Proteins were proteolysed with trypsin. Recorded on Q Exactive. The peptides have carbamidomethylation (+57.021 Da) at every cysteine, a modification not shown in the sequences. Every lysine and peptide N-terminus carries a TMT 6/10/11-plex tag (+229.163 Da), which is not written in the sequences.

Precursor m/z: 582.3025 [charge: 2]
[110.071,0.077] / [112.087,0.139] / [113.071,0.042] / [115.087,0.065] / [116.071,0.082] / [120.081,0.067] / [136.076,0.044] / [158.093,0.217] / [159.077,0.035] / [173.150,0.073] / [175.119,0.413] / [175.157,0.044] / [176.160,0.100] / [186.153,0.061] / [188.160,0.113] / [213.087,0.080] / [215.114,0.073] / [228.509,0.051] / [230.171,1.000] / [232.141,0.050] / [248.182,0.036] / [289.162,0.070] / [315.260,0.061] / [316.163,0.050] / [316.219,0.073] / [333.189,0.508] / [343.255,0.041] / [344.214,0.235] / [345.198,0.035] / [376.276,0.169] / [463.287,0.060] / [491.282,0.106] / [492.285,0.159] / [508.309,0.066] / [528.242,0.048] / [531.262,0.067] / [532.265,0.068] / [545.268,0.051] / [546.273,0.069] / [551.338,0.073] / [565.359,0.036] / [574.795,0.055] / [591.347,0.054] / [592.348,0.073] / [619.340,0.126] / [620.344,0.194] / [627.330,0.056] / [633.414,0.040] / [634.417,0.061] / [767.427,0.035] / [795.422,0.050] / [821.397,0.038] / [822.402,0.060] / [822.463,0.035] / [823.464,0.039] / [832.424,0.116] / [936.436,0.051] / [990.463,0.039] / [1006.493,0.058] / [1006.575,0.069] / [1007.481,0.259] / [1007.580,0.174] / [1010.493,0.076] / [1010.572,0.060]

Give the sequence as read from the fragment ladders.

Precursor m/z = 582.3025, charge = 2+, neutral mass = 1162.590 Da.

y-ion ladder, read starting at the C-terminus, from H2O plus a proton (19.018):
y1 175.119: +156.101 = R
y2 232.141: +57.022 = G
y3 333.189: +101.048 = T
y5 545.268: +212.079 = a gap consistent with D + P
How far from the last y ion to MH+? 618.33 = unidentified residues

Here is the b series, read from the N-terminus and starting from a proton (1.007):
b1 344.214: +343.207 = N with the terminal +229.16
b2 491.282: +147.068 = F
b3 619.340: +128.058 = Q

What the steps support is NFQ[212.079 Da]TGR; they leave the rest open.

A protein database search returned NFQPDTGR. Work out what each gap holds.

PD accounts for the 212.079 gap (calc. 212.080).
Calculated mass 1162.593 Da; observed 1162.590 Da.

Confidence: 0.95
Fragment assignments:
112.087,immonium R-NH3
120.081,immonium F
158.093,y1-NH3
175.119,y1
215.114,y2-NH3
230.171,tag ion
232.141,y2
316.163,y3-NH3
316.219,a1
333.189,y3
344.214,b1
463.287,a2
491.282,b2
528.242,y5-NH3
545.268,y5
591.347,a3
619.340,b3